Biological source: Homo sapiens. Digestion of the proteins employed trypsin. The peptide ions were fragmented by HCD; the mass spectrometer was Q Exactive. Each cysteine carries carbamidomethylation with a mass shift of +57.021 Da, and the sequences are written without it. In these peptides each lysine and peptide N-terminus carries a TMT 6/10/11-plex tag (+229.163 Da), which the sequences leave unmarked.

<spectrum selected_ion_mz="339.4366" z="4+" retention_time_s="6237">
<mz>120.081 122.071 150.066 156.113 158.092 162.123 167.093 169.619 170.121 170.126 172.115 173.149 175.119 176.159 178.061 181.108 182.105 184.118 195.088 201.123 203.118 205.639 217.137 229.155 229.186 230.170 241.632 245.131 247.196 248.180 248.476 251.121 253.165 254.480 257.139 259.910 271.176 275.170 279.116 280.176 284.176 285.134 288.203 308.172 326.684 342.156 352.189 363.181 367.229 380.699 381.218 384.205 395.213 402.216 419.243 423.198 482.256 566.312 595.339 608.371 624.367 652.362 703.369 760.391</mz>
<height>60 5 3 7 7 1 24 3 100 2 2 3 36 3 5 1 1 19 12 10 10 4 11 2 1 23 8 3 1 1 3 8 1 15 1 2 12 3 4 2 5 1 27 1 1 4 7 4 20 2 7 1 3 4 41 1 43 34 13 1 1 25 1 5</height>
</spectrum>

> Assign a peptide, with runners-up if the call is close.
HDLGHFMLR [0.99]

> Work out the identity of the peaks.
imm. F (120.081), y(1)-NH3 (158.092), internal GH-CO (167.093), y(1) (175.119), b(1)²⁺ (184.118), internal GH (195.088), internal ML-CO (217.137), tag ion (230.170), b(2)²⁺ (241.632), internal ML (245.131), internal FM-CO (251.121), internal HF-CO (257.139), y(2)-NH3 (271.176), internal FM (279.116), internal HF (285.134), y(2) (288.203), internal LGH (308.172), b(4)²⁺ (326.684), internal GHF (342.156), y(5)²⁺ (352.189), b(1) (367.229), y(6)²⁺ (380.699), b(5)²⁺ (395.213), y(3)-NH3 (402.216), y(3) (419.243), internal DLGH (423.198), b(2) (482.256), y(4) (566.312), b(3) (595.339), a(4) (624.367), b(4) (652.362), y(5) (703.369), y(6) (760.391)

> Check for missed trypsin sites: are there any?
It has none.

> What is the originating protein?
Flavin reductase (NADPH) (BLVRB, P30043), residues 179 to 187.